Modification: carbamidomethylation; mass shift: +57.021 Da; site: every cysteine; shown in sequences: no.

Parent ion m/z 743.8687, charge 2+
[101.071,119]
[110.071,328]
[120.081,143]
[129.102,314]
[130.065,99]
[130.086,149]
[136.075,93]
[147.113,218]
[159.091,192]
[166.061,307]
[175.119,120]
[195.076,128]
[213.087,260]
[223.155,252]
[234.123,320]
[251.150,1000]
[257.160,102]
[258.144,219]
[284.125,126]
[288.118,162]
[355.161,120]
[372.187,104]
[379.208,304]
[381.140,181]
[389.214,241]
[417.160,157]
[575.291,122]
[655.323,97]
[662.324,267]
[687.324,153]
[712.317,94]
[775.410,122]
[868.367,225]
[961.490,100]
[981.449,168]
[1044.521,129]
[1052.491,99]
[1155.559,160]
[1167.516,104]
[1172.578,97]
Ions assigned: imm(Q) (101.071), imm(H) (110.071), y1-H2O (129.102), y1-NH3 (130.086), y1 (147.113), imm(W) (159.091), a2 (223.155), b2 (251.150), y2-H2O (257.160), y2-NH3 (258.144), y3-NH3 (372.187), b3 (379.208), y3 (389.214), y4 (575.291), y10-CH4SO++ (655.323), y5 (662.324), y10++ (687.324), b5 (712.317), y6 (775.410), y7 (961.490), y8-CH4SO (1044.521), y9-CH4SO (1172.578)
Likeliest peptide: LHQM(ox)WLSWNQK
Chance of being right: 0.99
Close rivals: nothing close
PTMs: oxidation on M4; Elemental formula: C68H99N19O17S; Monoisotopic mass: 1485.7187 Da; Share of listed intensity explained: 61%; Bonds covered: 9 of 10; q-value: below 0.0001; Protein match: Perilipin-3 (PLIN3, O60664); Position in protein: 297-307; Order not shown by the fragments: N9-Q10

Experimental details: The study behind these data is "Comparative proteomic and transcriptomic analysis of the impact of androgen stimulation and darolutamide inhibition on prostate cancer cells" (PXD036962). Sample organism: Homo sapiens. Experimental condition: strain: VCaP; material: prostate cancer cell line. Cleaved with trypsin. The instrument was Q Exactive Plus, and the fragmentation method was HCD.